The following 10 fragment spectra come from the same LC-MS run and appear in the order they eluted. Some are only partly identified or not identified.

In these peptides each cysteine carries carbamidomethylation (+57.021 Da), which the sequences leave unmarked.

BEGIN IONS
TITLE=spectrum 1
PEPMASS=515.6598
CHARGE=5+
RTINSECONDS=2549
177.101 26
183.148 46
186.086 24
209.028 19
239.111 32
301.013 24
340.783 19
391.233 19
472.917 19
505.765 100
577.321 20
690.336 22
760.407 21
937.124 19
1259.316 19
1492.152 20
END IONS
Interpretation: GQESDKFWGQQQGANGHVVKPFK selected as M+2 (confidence 60%)
Neutral mass: 2573.263 Da (M+2 peak)
What each peak is:
* 391.23 = y_3+
* 577.32 = y_11++
* 186.09 = b_2+

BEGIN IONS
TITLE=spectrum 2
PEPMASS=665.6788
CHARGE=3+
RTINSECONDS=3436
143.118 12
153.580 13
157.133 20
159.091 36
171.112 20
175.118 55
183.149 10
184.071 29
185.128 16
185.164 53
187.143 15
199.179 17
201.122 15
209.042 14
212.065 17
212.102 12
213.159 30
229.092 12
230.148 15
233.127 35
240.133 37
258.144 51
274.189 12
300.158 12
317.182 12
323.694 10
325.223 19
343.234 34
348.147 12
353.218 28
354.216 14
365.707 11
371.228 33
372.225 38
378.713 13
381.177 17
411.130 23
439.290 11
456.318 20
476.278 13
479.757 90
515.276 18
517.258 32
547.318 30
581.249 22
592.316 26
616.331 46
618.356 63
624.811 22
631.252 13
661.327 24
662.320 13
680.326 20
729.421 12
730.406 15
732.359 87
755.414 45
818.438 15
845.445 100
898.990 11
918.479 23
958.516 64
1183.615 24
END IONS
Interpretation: ALLHHSALDAATIVAESM(ox)K selected as M+1 (confidence 70%)
Neutral mass: 1994.015 Da (M+1 peak)
What each peak is:
* 381.18 = y_3+
* 581.25 = y_5+
* 680.33 = y_6+
* 185.13 = b_2+
* 730.41 = b_7+
* 365.71 = b_7++
* 958.52 = b_9+
* 479.76 = b_9++
* 515.28 = b_10++
* 230.15 = y_2-CH4SO+
* 317.18 = y_3-CH4SO+
* 517.26 = y_5-CH4SO+
* 616.33 = y_6-CH4SO+
* 662.32 = y_6-H2O+
* 1183.62 = b_12-H2O+
* 592.32 = b_12-H2O++
* 157.13 = a_2+

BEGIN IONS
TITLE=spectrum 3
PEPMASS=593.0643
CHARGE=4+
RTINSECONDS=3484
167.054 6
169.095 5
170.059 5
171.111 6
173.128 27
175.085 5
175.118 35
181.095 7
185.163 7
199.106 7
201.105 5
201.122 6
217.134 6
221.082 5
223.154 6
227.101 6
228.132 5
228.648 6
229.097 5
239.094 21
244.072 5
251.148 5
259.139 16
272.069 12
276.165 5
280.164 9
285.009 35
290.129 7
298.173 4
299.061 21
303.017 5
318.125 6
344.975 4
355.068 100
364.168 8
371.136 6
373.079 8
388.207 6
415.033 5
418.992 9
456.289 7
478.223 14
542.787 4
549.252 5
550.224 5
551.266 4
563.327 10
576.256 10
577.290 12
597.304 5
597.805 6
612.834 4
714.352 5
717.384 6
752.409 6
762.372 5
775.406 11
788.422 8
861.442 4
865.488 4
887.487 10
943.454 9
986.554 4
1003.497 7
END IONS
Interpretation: SLPEHADVLVLHISAAHVSSER selected as M+2 (confidence 90%)
Molecular formula: C103H167N31O33
Neutral mass: 2368.228 Da (M+2 peak)
What each peak is:
* 175.12 = y_1+
* 478.22 = y_4+
* 577.29 = y_5+
* 714.35 = y_6+
* 943.45 = y_9+
* 597.30 = y_11++
* 201.12 = b_2+
* 298.17 = b_3+
* 280.16 = b_3-H2O+
* 173.13 = a_2+
* 550.22 = int PEHAD
* 597.81 = y_11++ isotope

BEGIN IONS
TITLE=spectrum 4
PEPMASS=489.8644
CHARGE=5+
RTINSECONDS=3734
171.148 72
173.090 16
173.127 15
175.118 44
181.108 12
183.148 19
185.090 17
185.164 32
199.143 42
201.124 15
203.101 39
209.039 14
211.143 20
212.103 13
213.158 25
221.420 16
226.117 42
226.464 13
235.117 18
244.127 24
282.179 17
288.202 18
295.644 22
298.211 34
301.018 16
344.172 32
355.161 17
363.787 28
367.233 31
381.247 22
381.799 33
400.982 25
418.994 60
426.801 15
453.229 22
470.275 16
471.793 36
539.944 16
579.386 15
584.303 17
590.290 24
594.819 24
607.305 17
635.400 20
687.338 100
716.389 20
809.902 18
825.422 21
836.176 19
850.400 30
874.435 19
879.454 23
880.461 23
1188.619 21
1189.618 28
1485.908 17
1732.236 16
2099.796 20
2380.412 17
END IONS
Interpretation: VVVLSVTEGEDKPLKYPHMFR selected as M+1 (confidence 99%)
Molecular formula: C112H178N28O31S
Neutral mass: 2444.286 Da (M+1 peak)
What each peak is:
* 175.12 = y_1+
* 453.23 = y_3+
* 590.29 = y_4+
* 295.64 = y_4++
* 687.34 = y_5+
* 344.17 = y_5++
* 850.40 = y_6+
* 1188.62 = y_9+
* 594.82 = y_9++
* 716.39 = y_11++
* 539.94 = y_13+++
* 199.14 = b_2+
* 298.21 = b_3+
* 579.39 = b_6-H2O+
* 171.15 = a_2+
* 1189.62 = y_9+ isotope

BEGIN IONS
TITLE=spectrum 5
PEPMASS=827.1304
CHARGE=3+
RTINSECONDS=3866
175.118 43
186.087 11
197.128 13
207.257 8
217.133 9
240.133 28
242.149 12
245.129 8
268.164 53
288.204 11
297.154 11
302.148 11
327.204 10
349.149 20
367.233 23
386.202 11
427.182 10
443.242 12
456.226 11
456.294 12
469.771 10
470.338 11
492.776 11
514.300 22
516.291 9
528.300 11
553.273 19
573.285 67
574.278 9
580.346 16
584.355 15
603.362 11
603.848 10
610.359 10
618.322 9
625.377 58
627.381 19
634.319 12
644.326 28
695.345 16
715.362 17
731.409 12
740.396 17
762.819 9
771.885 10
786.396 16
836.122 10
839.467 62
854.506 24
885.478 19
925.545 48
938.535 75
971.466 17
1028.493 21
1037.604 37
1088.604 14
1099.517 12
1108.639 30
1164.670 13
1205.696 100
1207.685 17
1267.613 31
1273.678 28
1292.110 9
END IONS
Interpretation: KTANVILGGAYGQPAVVVDTHVIR selected as M+1 (confidence 99%)
Molecular formula: C111H184N32O32
Neutral mass: 2478.369 Da (M+1 peak)
What each peak is:
* 175.12 = y_1+
* 288.20 = y_2+
* 625.38 = y_5+
* 740.40 = y_6+
* 839.47 = y_7+
* 938.54 = y_8+
* 469.77 = y_8++
* 1037.60 = y_9+
* 1108.64 = y_10+
* 1205.70 = y_11+
* 514.30 = b_5+
* 627.38 = b_6+
* 854.51 = b_9+
* 925.55 = b_10+
* 1088.60 = b_11+
* 1273.68 = b_13+
* 610.36 = b_6-NH3+
* 186.09 = int AN
* 268.16 = int PAV
* 297.15 = int QPA
* 349.15 = int YGQ
* 367.23 = int PAVV
* 386.20 = int TANV

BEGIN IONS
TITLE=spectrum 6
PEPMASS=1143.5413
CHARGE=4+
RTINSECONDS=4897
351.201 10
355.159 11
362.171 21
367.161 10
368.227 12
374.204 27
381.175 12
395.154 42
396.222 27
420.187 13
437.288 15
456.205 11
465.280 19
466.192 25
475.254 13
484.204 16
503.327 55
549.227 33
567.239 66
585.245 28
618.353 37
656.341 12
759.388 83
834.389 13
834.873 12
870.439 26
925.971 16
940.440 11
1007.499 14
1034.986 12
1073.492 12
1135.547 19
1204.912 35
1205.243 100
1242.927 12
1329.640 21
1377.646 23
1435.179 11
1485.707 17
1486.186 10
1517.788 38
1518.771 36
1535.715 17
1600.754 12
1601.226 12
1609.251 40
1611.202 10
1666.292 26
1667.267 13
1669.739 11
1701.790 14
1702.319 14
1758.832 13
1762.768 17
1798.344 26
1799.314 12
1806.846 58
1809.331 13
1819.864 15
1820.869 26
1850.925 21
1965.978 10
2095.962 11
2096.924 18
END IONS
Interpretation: EGPEATPYLPNAIFTTNPYCRPDDYGIPITAQHHDDKTVR selected as M+1 (confidence 60%) or EGPEATPYLPN(deam)AIFTTNPYCRPDDYGIPITAQHHDDKTVR (confidence 15%) or EGPEATPYLPNAIFTTN(deam)PYCRPDDYGIPITAQHHDDKTVR (confidence 5%)
Neutral mass: 4570.136 Da (M+1 peak)
What each peak is (top candidate):
* 503.33 = y_4+
* 618.35 = y_5+
* 870.44 = y_7+
* 1007.50 = y_8+
* 1135.55 = y_9+
* 1517.79 = y_13+
* 759.39 = y_13++
* 1850.93 = y_16+
* 925.97 = y_16++
* 1965.98 = y_17+
* 1377.65 = y_23++
* 1535.72 = y_26++
* 1609.25 = y_27++
* 1806.85 = y_31++
* 1204.91 = y_31+++
* 484.20 = b_5+
* 585.25 = b_6+
* 1600.75 = y_27-NH3++
* 1798.34 = y_31-NH3++
* 395.15 = b_4-H2O+
* 466.19 = b_5-H2O+
* 567.24 = b_6-H2O+
* 940.44 = b_9-H2O+
* 456.21 = a_5+
* 355.16 = int GPEA
* 362.17 = int TPY
* 374.20 = int PYL
* 396.22 = int LPNA
* 475.25 = int TPYL
* 1205.24 = y_31+++ isotope

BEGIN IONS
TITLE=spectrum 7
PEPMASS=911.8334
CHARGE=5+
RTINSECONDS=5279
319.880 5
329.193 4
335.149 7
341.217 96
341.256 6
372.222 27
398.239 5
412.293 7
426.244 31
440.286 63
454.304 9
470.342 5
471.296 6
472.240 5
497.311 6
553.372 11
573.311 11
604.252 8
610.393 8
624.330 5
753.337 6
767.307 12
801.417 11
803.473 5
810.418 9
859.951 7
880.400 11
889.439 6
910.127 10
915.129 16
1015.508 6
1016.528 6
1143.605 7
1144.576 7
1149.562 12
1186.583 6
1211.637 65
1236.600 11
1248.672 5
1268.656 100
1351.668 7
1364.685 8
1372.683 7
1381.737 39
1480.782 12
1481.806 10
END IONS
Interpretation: LQCDQHEFM(ox)QSFFLPVMNPHYAVVKEDGSFEIKDVPAGK selected as M+1 (confidence 35%) or LQCDQHEFMQSFFLPVM(ox)NPHYAVVKEDGSFEIKDVPAGK selected as M+1 (confidence 10%) or LQCDQHEFM(ox)QSFFLPVMN(deam)PHYAVVKEDGSFEIKDVPAGK (confidence 10%)
Neutral mass: 4554.131 Da (M+1 peak)
What each peak is (top candidate):
* 372.22 = y_4+
* 471.30 = y_5+
* 624.33 = y_12++
* 810.42 = y_15++
* 859.95 = y_16++
* 1143.61 = y_21++
* 801.42 = y_15-H2O++

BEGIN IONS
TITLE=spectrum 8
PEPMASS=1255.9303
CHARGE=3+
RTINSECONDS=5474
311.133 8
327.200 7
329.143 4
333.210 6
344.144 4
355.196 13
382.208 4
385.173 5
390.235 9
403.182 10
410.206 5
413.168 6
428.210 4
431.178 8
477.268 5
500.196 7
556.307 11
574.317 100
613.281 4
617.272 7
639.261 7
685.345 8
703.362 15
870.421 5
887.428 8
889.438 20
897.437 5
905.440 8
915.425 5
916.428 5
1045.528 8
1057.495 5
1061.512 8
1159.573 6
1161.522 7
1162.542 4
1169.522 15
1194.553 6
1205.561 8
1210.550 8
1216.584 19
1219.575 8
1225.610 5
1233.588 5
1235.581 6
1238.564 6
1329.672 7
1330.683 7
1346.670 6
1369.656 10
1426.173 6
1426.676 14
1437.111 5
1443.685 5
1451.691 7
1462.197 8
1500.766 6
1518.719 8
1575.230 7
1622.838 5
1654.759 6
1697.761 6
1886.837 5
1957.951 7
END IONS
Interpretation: VSSVEDLNANGFSTLTTQAHQDVIGNGVWEPSGSVK plus a sodium ion in place of a proton (+21.982 Da), site not determined (confidence 40%)
Neutral mass: 3764.769 Da
What each peak is:
* 333.21 = y_3+
* 390.24 = y_4+
* 477.27 = y_5+
* 574.32 = y_6+
* 703.36 = y_7+
* 889.44 = y_8+
* 1045.53 = y_10+
* 1159.57 = y_11+
* 1216.58 = y_12+
* 1329.67 = y_13+
* 1426.17 = y_27++
* 1518.72 = y_29++
* 617.27 = b_6+
* 915.43 = b_9+
* 1233.59 = b_12+
* 1169.52 = b_22++
* 556.31 = y_6-H2O+
* 685.35 = y_7-H2O+
* 1057.50 = y_20-NH3++
* 355.20 = b_4-H2O+
* 897.44 = b_9-H2O+
* 1210.55 = b_23-NH3++
* 329.14 = int PSGS
* 344.14 = int VED
* 403.18 = int SSVE
* 428.21 = int PSGSV
* 431.18 = int SVED
* 916.43 = b_9+ isotope
* 1330.68 = y_13+ isotope
* 1426.68 = y_27++ isotope

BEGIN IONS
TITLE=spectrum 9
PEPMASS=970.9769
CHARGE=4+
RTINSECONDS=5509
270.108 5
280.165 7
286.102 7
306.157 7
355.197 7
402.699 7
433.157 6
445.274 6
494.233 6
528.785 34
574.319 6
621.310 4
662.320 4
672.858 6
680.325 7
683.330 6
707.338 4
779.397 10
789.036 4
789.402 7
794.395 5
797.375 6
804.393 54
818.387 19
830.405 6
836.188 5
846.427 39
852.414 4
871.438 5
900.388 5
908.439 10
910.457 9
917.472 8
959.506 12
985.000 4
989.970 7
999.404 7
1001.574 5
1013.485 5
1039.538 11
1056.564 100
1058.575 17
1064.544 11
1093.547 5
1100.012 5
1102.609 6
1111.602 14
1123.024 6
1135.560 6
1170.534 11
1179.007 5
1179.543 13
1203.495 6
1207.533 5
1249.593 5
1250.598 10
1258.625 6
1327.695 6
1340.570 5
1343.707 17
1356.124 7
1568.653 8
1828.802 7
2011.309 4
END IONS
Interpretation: DTSEAETGHAFGHLDFLKEVGDPVTGIPIGNTEANLK selected as M+1 (confidence 90%)
Molecular formula: C170H263N45O59
Neutral mass: 3879.878 Da (M+1 peak)
What each peak is:
* 445.27 = y_4+
* 574.32 = y_5+
* 789.40 = y_7+
* 846.43 = y_8+
* 959.51 = y_9+
* 1056.56 = y_10+
* 528.79 = y_10++
* 1327.70 = y_13+
* 433.16 = b_4+
* 999.40 = b_10+
* 1203.50 = b_12+
* 1340.57 = b_13+
* 1568.65 = b_15+
* 1828.80 = b_17+
* 1356.12 = b_26++
* 1039.54 = y_10-NH3+
* 286.10 = b_3-H2O+
* 1170.53 = b_22-NH3++
* 270.11 = int GDP
* 355.20 = int PVTG

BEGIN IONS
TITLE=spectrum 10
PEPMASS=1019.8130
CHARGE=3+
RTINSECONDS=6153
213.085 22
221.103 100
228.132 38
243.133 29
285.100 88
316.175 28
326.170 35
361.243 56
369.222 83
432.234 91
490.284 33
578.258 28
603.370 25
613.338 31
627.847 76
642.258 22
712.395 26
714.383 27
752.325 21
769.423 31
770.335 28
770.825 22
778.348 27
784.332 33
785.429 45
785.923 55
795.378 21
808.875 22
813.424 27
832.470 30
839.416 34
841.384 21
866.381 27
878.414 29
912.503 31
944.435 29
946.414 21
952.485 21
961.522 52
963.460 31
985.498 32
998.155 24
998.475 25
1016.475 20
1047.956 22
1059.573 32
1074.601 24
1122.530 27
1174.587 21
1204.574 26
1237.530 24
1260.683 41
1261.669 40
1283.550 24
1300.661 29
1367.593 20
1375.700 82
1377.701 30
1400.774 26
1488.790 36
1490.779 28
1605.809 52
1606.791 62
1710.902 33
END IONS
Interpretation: HM(ox)LEDMAKDVDEHIDWIETQLETIK selected as M+2 (confidence 98%)
Molecular formula: C132H207N33O46S2
Neutral mass: 3056.417 Da (M+2 peak)
What each peak is:
* 361.24 = y_3+
* 490.28 = y_4+
* 603.37 = y_5+
* 832.47 = y_7+
* 961.52 = y_8+
* 1074.60 = y_9+
* 1260.68 = y_10+
* 1375.70 = y_11+
* 1488.79 = y_12+
* 813.42 = y_13++
* 285.10 = b_2+
* 642.26 = b_5+
* 784.33 = b_13++
* 1047.96 = b_17++
* 221.10 = b_2-CH4SO+
* 578.26 = b_5-CH4SO+
* 1283.55 = b_11-H2O+

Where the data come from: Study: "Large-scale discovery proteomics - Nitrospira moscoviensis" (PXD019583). This sample is of Nitrospira moscoviensis origin. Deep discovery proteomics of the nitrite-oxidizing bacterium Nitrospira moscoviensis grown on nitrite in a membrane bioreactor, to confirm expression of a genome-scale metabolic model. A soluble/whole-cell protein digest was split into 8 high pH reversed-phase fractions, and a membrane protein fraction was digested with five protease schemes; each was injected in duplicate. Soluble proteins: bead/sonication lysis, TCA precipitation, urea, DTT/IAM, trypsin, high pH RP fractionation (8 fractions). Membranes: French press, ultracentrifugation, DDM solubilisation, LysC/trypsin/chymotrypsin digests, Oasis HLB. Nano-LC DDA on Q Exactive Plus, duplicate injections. Digestion: trypsin.